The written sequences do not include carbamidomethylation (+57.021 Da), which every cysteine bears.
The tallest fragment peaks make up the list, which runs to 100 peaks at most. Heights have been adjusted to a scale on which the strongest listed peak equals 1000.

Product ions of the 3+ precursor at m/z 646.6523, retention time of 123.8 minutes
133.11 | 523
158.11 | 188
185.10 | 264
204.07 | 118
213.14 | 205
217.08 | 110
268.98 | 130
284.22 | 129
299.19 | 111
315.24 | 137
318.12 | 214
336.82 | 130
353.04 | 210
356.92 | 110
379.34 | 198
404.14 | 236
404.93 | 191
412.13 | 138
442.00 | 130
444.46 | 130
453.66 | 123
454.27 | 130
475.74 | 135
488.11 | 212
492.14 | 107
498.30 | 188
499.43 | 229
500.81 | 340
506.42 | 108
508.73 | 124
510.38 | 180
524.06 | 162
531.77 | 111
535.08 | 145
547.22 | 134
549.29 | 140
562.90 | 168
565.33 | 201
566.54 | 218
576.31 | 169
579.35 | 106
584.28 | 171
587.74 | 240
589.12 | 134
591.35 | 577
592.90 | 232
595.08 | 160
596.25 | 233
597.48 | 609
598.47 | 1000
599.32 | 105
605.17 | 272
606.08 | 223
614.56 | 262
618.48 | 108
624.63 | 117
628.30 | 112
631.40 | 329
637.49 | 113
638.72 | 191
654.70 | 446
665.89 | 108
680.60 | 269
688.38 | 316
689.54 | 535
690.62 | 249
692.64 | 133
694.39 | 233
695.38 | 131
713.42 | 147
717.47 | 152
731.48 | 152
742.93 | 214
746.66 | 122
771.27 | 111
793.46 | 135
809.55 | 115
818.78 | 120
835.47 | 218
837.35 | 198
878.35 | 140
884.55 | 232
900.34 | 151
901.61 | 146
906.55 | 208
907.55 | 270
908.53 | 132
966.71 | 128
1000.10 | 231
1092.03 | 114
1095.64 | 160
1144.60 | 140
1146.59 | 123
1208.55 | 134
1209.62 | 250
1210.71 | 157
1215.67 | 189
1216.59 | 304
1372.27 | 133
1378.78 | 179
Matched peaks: y1+ +N (133.11), y2+ +A (204.07), y3+ +N (318.12), y6+ +ALE (631.40), b2+ +LV (213.14), b3+ +A (284.22), b5+ +FC (591.35), b6+ +P (688.38), b7+ +F (835.47), b8+ +A (906.55), b11+ +SSQ (1208.55), b11++ (605.17), b12++ +V (654.70), b13+ +A (1378.78), b13++ (689.54), b14++ +L (746.66), y7-NH3+ (713.42)
First choice: LVAFCPFASSQVALENAN
Probability: 90%
Explained intensity: 24%
Cleavages seen: 13 of 17
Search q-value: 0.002
Protein match: Nucleolar protein 56 (NOP56, O00567)
Precursor neutral mass: 1936.935 Da
Residues whose order the peaks leave open: L1-V2, F4-C5, S9-Q11

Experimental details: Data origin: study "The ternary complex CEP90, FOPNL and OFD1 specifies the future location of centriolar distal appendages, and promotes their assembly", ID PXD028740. organism=Homo sapiens. Recorded for this sample: strain: HEK293 Flp-In T-REx; material: centrosome-nucleus complexes; extract: streptavidin pull-down (BioID). Protease for the digest: trypsin. Instrument = Orbitrap Fusion; fragmentation = CID. Fragment tolerance: 0.5 m/z.